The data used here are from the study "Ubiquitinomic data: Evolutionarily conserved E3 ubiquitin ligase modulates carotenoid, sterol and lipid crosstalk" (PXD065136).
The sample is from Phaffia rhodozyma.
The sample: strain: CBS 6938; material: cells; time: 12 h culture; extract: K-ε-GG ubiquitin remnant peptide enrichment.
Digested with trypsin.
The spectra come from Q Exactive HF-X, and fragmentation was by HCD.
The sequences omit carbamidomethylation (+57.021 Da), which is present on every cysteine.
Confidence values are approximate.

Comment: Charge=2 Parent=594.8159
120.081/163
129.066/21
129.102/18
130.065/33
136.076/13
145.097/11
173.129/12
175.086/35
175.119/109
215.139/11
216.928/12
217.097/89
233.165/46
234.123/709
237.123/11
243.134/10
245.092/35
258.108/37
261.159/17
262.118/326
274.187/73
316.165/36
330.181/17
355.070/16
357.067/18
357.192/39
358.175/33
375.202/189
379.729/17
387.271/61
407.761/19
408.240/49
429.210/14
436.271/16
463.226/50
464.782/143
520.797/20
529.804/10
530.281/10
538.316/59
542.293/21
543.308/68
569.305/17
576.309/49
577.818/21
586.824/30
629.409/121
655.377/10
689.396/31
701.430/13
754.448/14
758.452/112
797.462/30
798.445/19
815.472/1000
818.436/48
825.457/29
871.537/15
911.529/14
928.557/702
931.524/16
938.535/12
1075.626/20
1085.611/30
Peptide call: GAEIEIIGSGSR
ID confidence: fairly confident
Modifications: none
Precursor error: +2.2 ppm
Cleavages seen: 7 of 11
Protein match: Elongation factor Tu (A0A0F7SMP1)
Taxon: Phaffia rhodozyma
Neutral mass: 1187.617 Da
Residues the ladder does not order: G1-A2, G8-S11
Peak identities: 129.07 b2, 175.12 y1, 258.11 b3, 463.23 y5, 576.31 y6, 689.40 y7, 818.44 y8, 931.52 y9